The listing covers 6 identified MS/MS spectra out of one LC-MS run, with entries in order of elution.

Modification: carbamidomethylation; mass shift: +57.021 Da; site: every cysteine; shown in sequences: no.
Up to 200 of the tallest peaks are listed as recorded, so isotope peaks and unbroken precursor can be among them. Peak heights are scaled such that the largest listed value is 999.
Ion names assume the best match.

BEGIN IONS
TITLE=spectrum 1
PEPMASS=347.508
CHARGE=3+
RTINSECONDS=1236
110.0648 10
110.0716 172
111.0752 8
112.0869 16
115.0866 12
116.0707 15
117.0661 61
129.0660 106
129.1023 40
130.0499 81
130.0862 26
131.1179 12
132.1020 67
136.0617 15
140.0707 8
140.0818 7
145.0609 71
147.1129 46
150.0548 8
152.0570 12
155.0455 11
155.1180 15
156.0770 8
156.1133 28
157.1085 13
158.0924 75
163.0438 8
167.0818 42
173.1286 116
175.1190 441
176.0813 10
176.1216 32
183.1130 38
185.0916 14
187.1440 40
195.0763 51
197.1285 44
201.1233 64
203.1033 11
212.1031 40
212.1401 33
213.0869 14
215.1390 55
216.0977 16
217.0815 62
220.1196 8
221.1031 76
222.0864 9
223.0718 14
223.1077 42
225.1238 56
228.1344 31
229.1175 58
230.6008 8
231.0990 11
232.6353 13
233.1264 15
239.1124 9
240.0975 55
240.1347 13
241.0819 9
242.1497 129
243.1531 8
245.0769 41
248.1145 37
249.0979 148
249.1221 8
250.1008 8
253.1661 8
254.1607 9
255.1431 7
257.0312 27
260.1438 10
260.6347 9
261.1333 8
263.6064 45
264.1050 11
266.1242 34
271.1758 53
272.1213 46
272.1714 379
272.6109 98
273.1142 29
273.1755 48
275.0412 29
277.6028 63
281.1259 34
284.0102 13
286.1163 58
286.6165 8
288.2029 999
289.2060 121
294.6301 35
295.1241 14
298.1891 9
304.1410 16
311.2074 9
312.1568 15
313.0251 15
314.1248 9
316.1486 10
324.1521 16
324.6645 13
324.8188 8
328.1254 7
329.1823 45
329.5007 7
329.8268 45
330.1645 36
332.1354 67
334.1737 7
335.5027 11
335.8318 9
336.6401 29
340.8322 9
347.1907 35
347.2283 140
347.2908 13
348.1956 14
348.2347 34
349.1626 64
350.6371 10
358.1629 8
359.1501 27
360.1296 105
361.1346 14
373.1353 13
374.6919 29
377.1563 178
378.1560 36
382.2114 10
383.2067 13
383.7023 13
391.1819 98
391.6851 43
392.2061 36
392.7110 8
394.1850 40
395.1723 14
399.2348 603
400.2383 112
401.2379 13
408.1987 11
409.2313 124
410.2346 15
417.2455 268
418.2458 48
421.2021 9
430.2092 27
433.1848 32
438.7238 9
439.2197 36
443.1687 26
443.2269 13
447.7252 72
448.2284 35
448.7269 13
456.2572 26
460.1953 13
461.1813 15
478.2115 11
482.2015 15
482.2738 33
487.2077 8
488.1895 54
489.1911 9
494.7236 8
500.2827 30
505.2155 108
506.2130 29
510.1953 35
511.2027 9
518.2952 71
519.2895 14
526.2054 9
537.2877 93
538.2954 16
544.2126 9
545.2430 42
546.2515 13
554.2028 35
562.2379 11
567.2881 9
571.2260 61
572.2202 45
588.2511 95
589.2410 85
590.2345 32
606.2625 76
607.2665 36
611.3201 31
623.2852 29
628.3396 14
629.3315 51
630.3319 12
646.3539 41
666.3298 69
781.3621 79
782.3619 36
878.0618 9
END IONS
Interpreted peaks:
288.2029,y2
399.2348,y3-H2O
175.1190,y1
417.2455,y3
377.1563,b6++
110.0716,immonium H
289.2060,y2 iso1
400.2383,y3-H2O iso1
505.2155,b4-H2O
606.2625,b5-H2O
158.0924,y1-NH3
447.7252,y7-NH3++
518.2952,y4
240.0975,b2-H2O
271.1758,y2-NH3
629.3315,y5-NH3
418.2458,y3 iso1
646.3539,y5
394.1850,internal QHQ
392.2061,y6++
607.2665,b5-H2O iso1
448.2284,y7-NH3++ iso1
266.1242,internal QH
176.1216,y1 iso1
500.2827,y4-H2O
112.0869,immonium R-NH3
395.1723,b3
213.0869,internal TE-H2O
628.3396,y5-H2O
157.1085,y1-H2O
383.7023,y6-NH3++
448.7269,y7-NH3++ iso2
383.2067,y6-H2O++
401.2379,y3-H2O iso2
630.3319,y5-NH3 iso1
231.0990,internal TE
203.1033,internal TE-CO
241.0819,b2-NH3
392.7110,y6++ iso1
111.0752,immonium H iso1
Sequence: EQHQTEIR (very strong, 99%)
Matched intensity: 42% | Backbone bonds with an ion: 6 of 7 | From protein: Cingulin-like protein 1 (CGNL1, Q0VF96)

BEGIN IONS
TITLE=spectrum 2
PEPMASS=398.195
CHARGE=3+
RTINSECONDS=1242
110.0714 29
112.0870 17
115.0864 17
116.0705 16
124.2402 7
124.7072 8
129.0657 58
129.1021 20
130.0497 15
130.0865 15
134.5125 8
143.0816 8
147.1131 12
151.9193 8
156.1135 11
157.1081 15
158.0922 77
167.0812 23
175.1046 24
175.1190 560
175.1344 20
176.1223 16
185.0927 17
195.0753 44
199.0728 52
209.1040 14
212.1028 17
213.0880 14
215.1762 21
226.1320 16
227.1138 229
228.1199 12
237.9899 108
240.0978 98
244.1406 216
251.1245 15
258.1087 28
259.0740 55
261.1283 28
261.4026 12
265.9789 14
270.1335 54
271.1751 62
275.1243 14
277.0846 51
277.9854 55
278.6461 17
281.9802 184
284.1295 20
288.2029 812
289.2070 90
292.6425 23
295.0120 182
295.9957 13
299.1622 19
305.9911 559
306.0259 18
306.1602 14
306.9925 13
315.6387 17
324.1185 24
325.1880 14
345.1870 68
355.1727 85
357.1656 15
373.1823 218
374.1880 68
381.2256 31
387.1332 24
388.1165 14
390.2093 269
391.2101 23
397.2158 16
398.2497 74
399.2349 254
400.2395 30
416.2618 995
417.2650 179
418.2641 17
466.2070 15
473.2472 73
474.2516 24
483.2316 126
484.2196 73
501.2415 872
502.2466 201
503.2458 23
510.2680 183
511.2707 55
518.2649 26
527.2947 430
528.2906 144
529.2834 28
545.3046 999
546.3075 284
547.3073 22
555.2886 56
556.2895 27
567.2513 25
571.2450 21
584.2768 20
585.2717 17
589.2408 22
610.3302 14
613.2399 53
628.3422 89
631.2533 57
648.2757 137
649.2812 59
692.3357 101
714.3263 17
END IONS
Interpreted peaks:
545.3046,y4
416.2618,y3
501.2415,b4
288.2029,y2
175.1190,y1
527.2947,y4-H2O
546.3075,y4 iso1
227.1138,b2-NH3
373.1823,b3
244.1406,b2
502.2466,b4 iso1
417.2650,y3 iso1
648.2757,b5
483.2316,b4-H2O
692.3357,y5
240.0978,internal EQ-H2O
289.2070,y2 iso1
628.3422,y5-CH4SO
355.1727,b3-H2O
158.0922,y1-NH3
398.2497,y3-H2O
484.2196,b4-NH3
473.2472,a4
345.1870,a3
374.1880,b3 iso1
271.1751,y2-NH3
649.2812,b5 iso1
631.2533,b5-NH3
259.0740,internal M(ox)E-H2O
277.0846,internal M(ox)E
258.1087,internal EQ
474.2516,a4 iso1
503.2458,b4 iso2
547.3073,y4 iso2
584.2768,b5-CH4SO
315.6387,b5-H2O++
418.2641,y3 iso2
112.0870,immonium R-NH3
226.1320,b2-H2O
176.1223,y1 iso1
251.1245,b4++
157.1081,y1-H2O
228.1199,b2-NH3 iso1
Sequence: SREQM(ox)EQLR (very strong, 99%)
Matched intensity: 70% | Backbone bonds with an ion: 7 of 8 | From protein: Cingulin-like protein 1 (CGNL1, Q0VF96)

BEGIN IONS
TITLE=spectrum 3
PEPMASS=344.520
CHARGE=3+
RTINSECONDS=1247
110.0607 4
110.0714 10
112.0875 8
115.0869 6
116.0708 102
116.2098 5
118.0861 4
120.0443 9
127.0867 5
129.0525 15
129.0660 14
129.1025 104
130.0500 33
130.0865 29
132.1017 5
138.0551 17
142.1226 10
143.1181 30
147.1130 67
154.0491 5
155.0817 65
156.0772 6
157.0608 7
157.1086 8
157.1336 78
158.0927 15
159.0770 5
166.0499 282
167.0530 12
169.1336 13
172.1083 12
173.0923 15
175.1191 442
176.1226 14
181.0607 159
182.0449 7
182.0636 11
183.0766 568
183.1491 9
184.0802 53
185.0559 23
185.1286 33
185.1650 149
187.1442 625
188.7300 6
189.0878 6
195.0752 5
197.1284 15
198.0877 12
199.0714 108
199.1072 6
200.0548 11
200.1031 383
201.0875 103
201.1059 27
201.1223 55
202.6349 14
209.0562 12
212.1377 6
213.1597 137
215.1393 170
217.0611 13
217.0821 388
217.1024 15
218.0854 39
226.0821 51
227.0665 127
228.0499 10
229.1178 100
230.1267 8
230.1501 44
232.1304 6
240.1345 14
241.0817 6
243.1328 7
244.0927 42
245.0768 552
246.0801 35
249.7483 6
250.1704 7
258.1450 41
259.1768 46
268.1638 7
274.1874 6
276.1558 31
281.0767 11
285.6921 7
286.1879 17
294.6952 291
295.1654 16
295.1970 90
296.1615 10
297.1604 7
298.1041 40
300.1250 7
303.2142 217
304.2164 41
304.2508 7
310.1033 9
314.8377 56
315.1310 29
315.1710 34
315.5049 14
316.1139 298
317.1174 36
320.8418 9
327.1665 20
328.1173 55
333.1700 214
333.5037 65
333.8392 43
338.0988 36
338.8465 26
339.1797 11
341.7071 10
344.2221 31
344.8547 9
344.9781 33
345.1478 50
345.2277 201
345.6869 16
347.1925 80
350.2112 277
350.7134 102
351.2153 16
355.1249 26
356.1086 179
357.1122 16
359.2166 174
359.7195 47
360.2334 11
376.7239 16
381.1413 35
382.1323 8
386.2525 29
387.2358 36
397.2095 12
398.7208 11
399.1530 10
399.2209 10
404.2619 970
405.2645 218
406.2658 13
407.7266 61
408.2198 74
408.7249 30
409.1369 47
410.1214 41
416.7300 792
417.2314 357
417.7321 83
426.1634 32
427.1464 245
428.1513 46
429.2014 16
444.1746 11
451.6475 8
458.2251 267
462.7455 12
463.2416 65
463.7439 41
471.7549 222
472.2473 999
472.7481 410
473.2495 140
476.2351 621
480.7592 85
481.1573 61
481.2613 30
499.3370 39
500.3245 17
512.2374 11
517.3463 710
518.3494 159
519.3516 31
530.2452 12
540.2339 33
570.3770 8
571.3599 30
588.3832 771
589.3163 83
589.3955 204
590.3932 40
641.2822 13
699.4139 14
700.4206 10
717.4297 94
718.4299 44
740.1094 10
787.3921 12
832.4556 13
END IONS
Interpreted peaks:
472.2473,y8-NH3++
404.2619,y3
416.7300,y7++
588.3832,y5
517.3463,y4
187.1442,internal LT-CO
183.0766,b2-NH3
245.0768,internal DE
175.1191,y1
472.7481,y8-NH3++ iso1
217.0821,internal DE-CO
200.1031,b2
417.2314,y7++ iso1
316.1139,internal DEA
294.6952,y5++
350.2112,y6-H2O++
427.1464,b4-NH3
471.7549,y8-H2O++
405.2645,y3 iso1
303.2142,y2
359.2166,y6++
215.1393,internal LT
518.3494,y4 iso1
473.2495,y8-NH3++ iso2
227.0665,internal DE-H2O
201.0875,internal EA
350.7134,y6-H2O++ iso1
717.4297,y6
295.1970,y5++ iso1
480.7592,y8++
417.7321,y7++ iso2
157.1336,internal AL-CO
408.2198,y7-NH3++
407.7266,y7-H2O++
184.0802,b2-NH3 iso1
359.7195,y6++ iso1
428.1513,b4-NH3 iso1
259.1768,y4++
718.4299,y6 iso1
230.1501,internal TK
244.0927,internal QD
304.2164,y2 iso1
298.1041,b3-NH3
218.0854,internal DE-CO iso1
499.3370,y4-H2O
387.2358,y3-NH3
317.1174,internal DEA iso1
246.0801,internal DE iso1
185.1286,internal AL
426.1634,b4-H2O
519.3516,y4 iso2
481.2613,y8++ iso1
571.3599,y5-NH3
408.7249,y7-NH3++ iso1
315.1310,b3
386.2525,y3-H2O
201.1059,b2 iso1
338.8465,precursor-NH3+++
500.3245,y4-NH3
286.1879,y2-NH3
429.2014,internal DEAL
351.2153,y6-H2O++ iso2
173.0923,internal EA-CO
197.1284,internal LT-H2O
158.0927,y1-NH3
699.4139,y6-H2O
176.1226,y1 iso1
202.6349,y3++
406.2658,y3 iso2
832.4556,y7
172.1083,a2
339.1797,precursor-NH3+++ iso1
444.1746,b4
700.4206,y6-H2O iso1
320.8418,y8+++
570.3770,y5-H2O
157.1086,y1-H2O
112.0875,immonium R-NH3
285.6921,y5-H2O++
250.1704,y4-H2O++
212.1377,internal TK-H2O
Sequence: AQDEALTKR (very strong, 99%)
Matched intensity: 72% | Backbone bonds with an ion: 8 of 8 | From protein: Cingulin-like protein 1 (CGNL1, Q0VF96)

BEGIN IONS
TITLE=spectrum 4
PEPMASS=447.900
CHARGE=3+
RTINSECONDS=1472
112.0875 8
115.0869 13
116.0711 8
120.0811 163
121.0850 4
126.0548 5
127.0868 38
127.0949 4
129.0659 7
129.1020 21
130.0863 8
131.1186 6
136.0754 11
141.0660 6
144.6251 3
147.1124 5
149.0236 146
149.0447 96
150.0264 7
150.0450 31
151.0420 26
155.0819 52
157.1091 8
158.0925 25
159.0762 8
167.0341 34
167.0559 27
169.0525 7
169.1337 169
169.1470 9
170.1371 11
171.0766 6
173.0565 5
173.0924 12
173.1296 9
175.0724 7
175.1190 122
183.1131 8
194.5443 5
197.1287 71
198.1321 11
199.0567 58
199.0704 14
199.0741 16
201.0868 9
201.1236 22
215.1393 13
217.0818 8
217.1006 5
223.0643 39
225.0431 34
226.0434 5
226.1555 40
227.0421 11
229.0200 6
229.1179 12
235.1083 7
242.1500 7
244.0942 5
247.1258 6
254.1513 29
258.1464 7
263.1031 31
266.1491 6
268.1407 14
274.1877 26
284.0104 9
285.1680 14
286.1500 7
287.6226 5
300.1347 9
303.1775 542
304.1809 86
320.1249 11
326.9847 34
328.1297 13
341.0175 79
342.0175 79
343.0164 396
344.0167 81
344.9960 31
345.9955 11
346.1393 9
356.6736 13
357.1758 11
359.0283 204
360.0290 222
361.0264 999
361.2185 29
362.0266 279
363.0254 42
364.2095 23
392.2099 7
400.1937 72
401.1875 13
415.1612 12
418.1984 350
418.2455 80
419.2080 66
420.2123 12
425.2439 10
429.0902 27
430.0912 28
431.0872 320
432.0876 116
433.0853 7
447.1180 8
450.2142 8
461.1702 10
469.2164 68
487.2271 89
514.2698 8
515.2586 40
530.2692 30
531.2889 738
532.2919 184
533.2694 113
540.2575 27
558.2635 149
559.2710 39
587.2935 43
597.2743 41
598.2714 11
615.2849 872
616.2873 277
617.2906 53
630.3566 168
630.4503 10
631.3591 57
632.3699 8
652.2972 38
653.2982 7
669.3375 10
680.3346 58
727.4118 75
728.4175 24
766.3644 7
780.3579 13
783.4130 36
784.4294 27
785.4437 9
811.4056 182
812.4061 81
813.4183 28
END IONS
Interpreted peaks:
615.2849,b6
531.2889,y5
303.1775,y3
616.2873,b6 iso1
532.2919,y5 iso1
811.4056,b8
169.1337,internal PV-CO
630.3566,y6
558.2635,b5
175.1190,y1
487.2271,b4
304.1809,y3 iso1
812.4061,b8 iso1
727.4118,y7
400.1937,b3
197.1287,internal PV
469.2164,b4-H2O
631.3591,y6 iso1
617.2906,b6 iso2
155.0819,internal GP
587.2935,a6
597.2743,b6-H2O
559.2710,b5 iso1
127.0868,internal GP-CO
783.4130,a8
530.2692,a5
254.1513,internal GPV
540.2575,b5-H2O
784.4294,y8
158.0925,y1-NH3
728.4175,y7 iso1
364.2095,y7++
201.1236,internal LD-CO
285.1680,b2
268.1407,b2-NH3
356.6736,b7++
229.1179,internal LD
170.1371,internal PV-CO iso1
198.1321,internal PV iso1
357.1758,internal LDGA
159.0762,internal SA
112.0875,immonium R-NH3
157.1091,y1-H2O
129.0659,internal AG
235.1083,b4-H2O++
286.1500,y3-NH3
141.0660,internal SA-H2O
266.1491,y5++
244.0942,internal QD
173.0565,internal DG
Sequence: RQDSAGPVLDGAR (very strong, 99%)
Matched intensity: 48% | Backbone bonds with an ion: 9 of 12 | From protein: Cingulin-like protein 1 (CGNL1, Q0VF96)

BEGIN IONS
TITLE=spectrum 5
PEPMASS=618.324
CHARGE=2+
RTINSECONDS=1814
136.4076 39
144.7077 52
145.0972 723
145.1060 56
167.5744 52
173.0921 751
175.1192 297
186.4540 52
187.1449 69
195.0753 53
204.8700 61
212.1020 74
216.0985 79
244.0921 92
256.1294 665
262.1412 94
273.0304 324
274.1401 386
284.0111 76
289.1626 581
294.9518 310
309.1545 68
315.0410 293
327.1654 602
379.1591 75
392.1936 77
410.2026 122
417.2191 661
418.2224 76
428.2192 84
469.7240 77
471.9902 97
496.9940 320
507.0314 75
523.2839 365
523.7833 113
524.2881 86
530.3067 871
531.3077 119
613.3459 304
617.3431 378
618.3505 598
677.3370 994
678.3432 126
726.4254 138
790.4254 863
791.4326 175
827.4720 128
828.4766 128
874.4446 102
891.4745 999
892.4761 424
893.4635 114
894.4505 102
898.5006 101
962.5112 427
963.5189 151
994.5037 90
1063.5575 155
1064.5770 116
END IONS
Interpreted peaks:
891.4745,y7
677.3370,y5
530.3067,y4
790.4254,y6
173.0921,b2
145.0972,a2
256.1294,b3-H2O
417.2191,y3
327.1654,b4-H2O
289.1626,y2
962.5112,y8
892.4761,y7 iso1
274.1401,b3
613.3459,y5-CH4SO
175.1192,y1
791.4326,y6 iso1
1063.5575,y9
963.5189,y8 iso1
726.4254,y6-CH4SO
828.4766,y7-CH4SO iso1
827.4720,y7-CH4SO
678.3432,y5 iso1
531.3077,y4 iso1
874.4446,y7-NH3
428.2192,b5-H2O
418.2224,y3 iso1
Sequence: TATATLM(ox)LQNR (very strong, 99%)
Matched intensity: 70% | Backbone bonds with an ion: 9 of 10 | From protein: Cingulin-like protein 1 (CGNL1, Q0VF96)

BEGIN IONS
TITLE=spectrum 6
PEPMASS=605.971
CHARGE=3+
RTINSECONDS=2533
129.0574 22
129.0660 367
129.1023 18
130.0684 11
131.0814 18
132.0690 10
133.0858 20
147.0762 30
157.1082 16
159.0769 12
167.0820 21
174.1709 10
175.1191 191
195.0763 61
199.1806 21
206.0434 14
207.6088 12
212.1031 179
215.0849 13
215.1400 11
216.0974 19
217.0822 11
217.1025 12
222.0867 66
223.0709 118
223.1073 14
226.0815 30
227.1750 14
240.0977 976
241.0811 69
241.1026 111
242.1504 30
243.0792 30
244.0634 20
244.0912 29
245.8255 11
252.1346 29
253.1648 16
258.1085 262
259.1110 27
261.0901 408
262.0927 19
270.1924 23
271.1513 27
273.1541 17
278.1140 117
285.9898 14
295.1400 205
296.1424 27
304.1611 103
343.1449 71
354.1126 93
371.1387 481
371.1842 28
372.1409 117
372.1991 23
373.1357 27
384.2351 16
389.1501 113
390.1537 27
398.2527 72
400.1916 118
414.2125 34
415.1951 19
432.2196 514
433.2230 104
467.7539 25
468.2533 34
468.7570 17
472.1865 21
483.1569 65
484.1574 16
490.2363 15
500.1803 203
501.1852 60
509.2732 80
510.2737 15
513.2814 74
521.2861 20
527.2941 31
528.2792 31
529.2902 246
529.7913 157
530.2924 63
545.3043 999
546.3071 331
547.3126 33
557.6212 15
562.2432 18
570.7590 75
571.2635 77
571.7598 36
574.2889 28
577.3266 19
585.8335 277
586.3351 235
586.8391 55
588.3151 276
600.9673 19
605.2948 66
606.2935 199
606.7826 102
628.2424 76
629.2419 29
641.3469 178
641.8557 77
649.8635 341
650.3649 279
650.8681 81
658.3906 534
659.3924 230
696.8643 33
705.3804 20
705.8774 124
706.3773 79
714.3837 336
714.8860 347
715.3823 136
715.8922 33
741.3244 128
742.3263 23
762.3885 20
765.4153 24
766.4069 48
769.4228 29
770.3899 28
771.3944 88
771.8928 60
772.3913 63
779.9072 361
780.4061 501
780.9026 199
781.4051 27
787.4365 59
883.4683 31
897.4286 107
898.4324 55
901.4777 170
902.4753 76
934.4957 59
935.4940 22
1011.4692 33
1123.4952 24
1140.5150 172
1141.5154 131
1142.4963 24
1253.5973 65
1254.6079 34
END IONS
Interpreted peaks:
545.3043,y4
240.0977,b2-H2O
658.3906,y5
432.2196,y3
780.4061,y12++ iso1
371.1387,b3-H2O
261.0901,internal ME
779.9072,y12++
714.8860,y11++ iso1
649.8635,y10++
714.3837,y11++
546.3071,y4 iso1
650.3649,y10++ iso1
585.8335,y9++
258.1085,b2
529.2902,y8++
586.3351,y9++ iso1
659.3924,y5 iso1
500.1803,b4-H2O
780.9026,y12++ iso2
175.1191,y1
641.3469,y10-NH3++
1140.5150,b9-H2O
901.4777,y7
529.7913,y8++ iso1
715.3823,y11++ iso2
1141.5154,b9-H2O iso1
741.3244,b6-H2O
705.8774,y11-NH3++
400.1916,internal RNE
372.1409,b3-H2O iso1
389.1501,b3
241.1026,b2-H2O iso1
897.4286,b7-H2O
433.2230,y3 iso1
304.1611,y2
771.3944,y12-NH3++
650.8681,y10++ iso2
706.3773,y11-NH3++ iso1
571.2635,b9-H2O++ iso1
628.2424,b5-H2O
902.4753,y7 iso1
570.7590,b9-H2O++
513.2814,internal LRNE
398.2527,internal QLR
241.0811,b2-NH3
1253.5973,b10-H2O
530.2924,y8++ iso2
772.3913,y12-NH3++ iso2
771.8928,y12-NH3++ iso1
501.1852,b4-H2O iso1
787.4365,y6
586.8391,y9++ iso2
898.4324,b7-H2O iso1
571.7598,b9-H2O++ iso2
414.2125,y3-H2O
1254.6079,b10-H2O iso1
1011.4692,b8-H2O
547.3126,y4 iso2
883.4683,y7-H2O
528.2792,y4-NH3
527.2941,y4-H2O
242.1504,internal QL
243.0792,internal ME-H2O
226.0815,internal NE-H2O
769.4228,y6-H2O
244.0912,internal NE
629.2419,b5-H2O iso1
259.1110,b2 iso1
781.4051,y12++ iso3
271.1513,internal RN
390.1537,b3 iso1
270.1924,internal LR
742.3263,b6-H2O iso1
199.1806,internal LL-CO
705.3804,y11-H2O++
577.3266,y9-NH3++
262.0927,internal ME iso1
415.1951,y3-NH3
216.0974,internal NE-CO
273.1541,y4++
157.1082,y1-H2O
384.2351,internal LRN
227.1750,internal LL
207.6088,y3-H2O++
Sequence: EQMEQLRNELLQER (very strong, 99%)
Matched intensity: 80% | Backbone bonds with an ion: 12 of 13 | From protein: Cingulin-like protein 1 (CGNL1, Q0VF96)

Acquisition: Origin (species): Homo sapiens. Peptides were generated by digestion with trypsin. These are HCD spectra.